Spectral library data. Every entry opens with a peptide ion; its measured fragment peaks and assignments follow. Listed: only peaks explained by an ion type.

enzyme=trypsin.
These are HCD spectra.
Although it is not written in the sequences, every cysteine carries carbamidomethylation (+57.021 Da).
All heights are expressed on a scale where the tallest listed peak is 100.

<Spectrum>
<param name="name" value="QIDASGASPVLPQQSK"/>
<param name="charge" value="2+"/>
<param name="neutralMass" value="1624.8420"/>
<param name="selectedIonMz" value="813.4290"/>
<data>
  <pt moz="129.066" rel="9" label="internal GA"/>
  <pt moz="129.102" rel="9" label="y1-H2O+"/>
  <pt moz="130.086" rel="3" label="y1-NH3+"/>
  <pt moz="147.113" rel="8" label="y1+"/>
  <pt moz="185.093" rel="4" label="internal SP"/>
  <pt moz="197.129" rel="19" label="internal PV"/>
  <pt moz="214.155" rel="30" label="a2+"/>
  <pt moz="224.139" rel="3" label="b2-H2O+"/>
  <pt moz="225.124" rel="6" label="b2-NH3+"/>
  <pt moz="226.119" rel="12" label="internal PQ"/>
  <pt moz="234.146" rel="6" label="y2+"/>
  <pt moz="242.151" rel="6" label="b2+"/>
  <pt moz="284.160" rel="3" label="internal SPV"/>
  <pt moz="303.129" rel="3" label="internal SGAS"/>
  <pt moz="310.213" rel="4" label="internal PVL"/>
  <pt moz="331.124" rel="4" label="internal DASG"/>
  <pt moz="339.166" rel="7" label="b3-H2O+"/>
  <pt moz="340.150" rel="20" label="b3-NH3+"/>
  <pt moz="344.191" rel="4" label="y3-H2O+"/>
  <pt moz="345.177" rel="8" label="y3-NH3+"/>
  <pt moz="354.177" rel="13" label="internal PQQ"/>
  <pt moz="357.179" rel="5" label="b3+"/>
  <pt moz="362.203" rel="12" label="y3+"/>
  <pt moz="410.204" rel="3" label="b4-H2O+"/>
  <pt moz="411.189" rel="14" label="b4-NH3+"/>
  <pt moz="490.264" rel="4" label="y4+"/>
  <pt moz="498.223" rel="5" label="b5-NH3+"/>
  <pt moz="555.236" rel="4" label="b6-NH3+"/>
  <pt moz="587.316" rel="100" label="y5+"/>
  <pt moz="625.290" rel="6" label="b7-H2O+"/>
  <pt moz="700.401" rel="18" label="y6+"/>
  <pt moz="712.330" rel="5" label="b8-H2O+"/>
  <pt moz="713.310" rel="5" label="b8-NH3+"/>
  <pt moz="804.423" rel="9" label="precursor-H2O++"/>
  <pt moz="804.924" rel="10" label="precursor-NH3++"/>
  <pt moz="896.522" rel="23" label="y8+"/>
  <pt moz="983.554" rel="16" label="y9+"/>
  <pt moz="1021.525" rel="6" label="b11-H2O+"/>
  <pt moz="1054.587" rel="6" label="y10+"/>
  <pt moz="1111.608" rel="12" label="y11+"/>
  <pt moz="1198.649" rel="10" label="y12+"/>
  <pt moz="1269.679" rel="5" label="y13+"/>
  <pt moz="1384.706" rel="8" label="y14+"/>
  <pt moz="1385.718" rel="8" label="y14+ iso1"/>
</data>
</Spectrum>
Reliability: firm

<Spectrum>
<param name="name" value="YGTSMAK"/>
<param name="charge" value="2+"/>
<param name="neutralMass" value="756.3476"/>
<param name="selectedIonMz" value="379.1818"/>
<data>
  <pt moz="60.045" rel="2" label="S immonium"/>
  <pt moz="74.061" rel="4" label="T immonium"/>
  <pt moz="84.082" rel="11" label="K-NH3 immonium"/>
  <pt moz="101.108" rel="1" label="K immonium"/>
  <pt moz="104.053" rel="4" label="M immonium"/>
  <pt moz="129.103" rel="11" label="y1-H2O+"/>
  <pt moz="130.087" rel="7" label="y1-NH3+"/>
  <pt moz="136.076" rel="100" label="Y immonium"/>
  <pt moz="147.113" rel="12" label="y1+"/>
  <pt moz="193.098" rel="4" label="a2+"/>
  <pt moz="200.140" rel="2" label="y2-H2O+"/>
  <pt moz="201.124" rel="1" label="y2-NH3+"/>
  <pt moz="218.150" rel="12" label="y2+"/>
  <pt moz="219.080" rel="1" label="internal SM"/>
  <pt moz="221.092" rel="5" label="b2+"/>
  <pt moz="228.098" rel="3" label="internal GTS-H2O"/>
  <pt moz="246.109" rel="2" label="internal GTS"/>
  <pt moz="288.644" rel="1" label="y6-H2O++"/>
  <pt moz="349.191" rel="3" label="y3+"/>
  <pt moz="436.223" rel="4" label="y4+"/>
  <pt moz="537.271" rel="5" label="y5+"/>
  <pt moz="576.282" rel="5" label="y6-H2O+"/>
  <pt moz="594.292" rel="16" label="y6+"/>
</data>
</Spectrum>
Reliability: firm